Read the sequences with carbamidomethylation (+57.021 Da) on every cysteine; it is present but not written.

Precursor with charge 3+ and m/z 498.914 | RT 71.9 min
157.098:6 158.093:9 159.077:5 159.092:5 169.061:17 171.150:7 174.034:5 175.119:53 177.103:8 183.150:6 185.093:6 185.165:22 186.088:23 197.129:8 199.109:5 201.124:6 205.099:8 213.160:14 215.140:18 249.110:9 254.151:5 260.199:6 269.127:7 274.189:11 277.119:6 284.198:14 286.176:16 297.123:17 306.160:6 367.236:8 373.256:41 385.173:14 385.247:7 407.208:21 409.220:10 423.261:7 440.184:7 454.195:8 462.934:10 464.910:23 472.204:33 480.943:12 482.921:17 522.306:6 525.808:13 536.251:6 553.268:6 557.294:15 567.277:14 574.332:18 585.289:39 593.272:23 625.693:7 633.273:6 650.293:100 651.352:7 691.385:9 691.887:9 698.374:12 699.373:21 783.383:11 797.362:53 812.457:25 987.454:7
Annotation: y1 +R = 175.119, y2 +M = 306.160, y3 +T = 407.208, y4 +E = 536.251, y5 +G = 593.272, y6 +G = 650.293, y7 +F = 797.362, b2 +SP = 185.093, b5 +TGE = 472.204, b6 +I = 585.289, b7 +I = 698.374, y1-NH3 = 158.093, y6-NH3 = 633.273, b5-H2O = 454.195, b6-H2O = 567.277, a2 = 157.098, a6 = 557.294, internal TG = 159.077, internal FG-CO = 177.103, internal PT = 199.109, internal FG = 205.099, internal PTGE = 385.173
Peptide matches:
1. SPTGEIIFGGETMR (secure, 99%)
Monoisotopic mass: 1493.7184 Da; Share of listed intensity explained: 47%; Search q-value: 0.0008; Source protein: Photosystem II CP43 reaction center protein (psbC, P10898); Position in protein: 332-345; Organism: Chlamydomonas reinhardtii; Measured neutral mass: 1493.720 Da

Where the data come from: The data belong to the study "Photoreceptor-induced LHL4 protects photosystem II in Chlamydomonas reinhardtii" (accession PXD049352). The biological material was derived from Chlamydomonas reinhardtii. The study examines how the LHC-like protein LHL4, induced by UV-B and blue light photoreceptor signalling in Chlamydomonas reinhardtii, protects photosystem II under light stress. Crosslinking mass spectrometry was applied to LHL4-containing blue native gel bands from thylakoids to map its interaction with monomeric photosystem II core complexes. Cleavage enzyme: trypsin. Instrument | Orbitrap Exploris 480.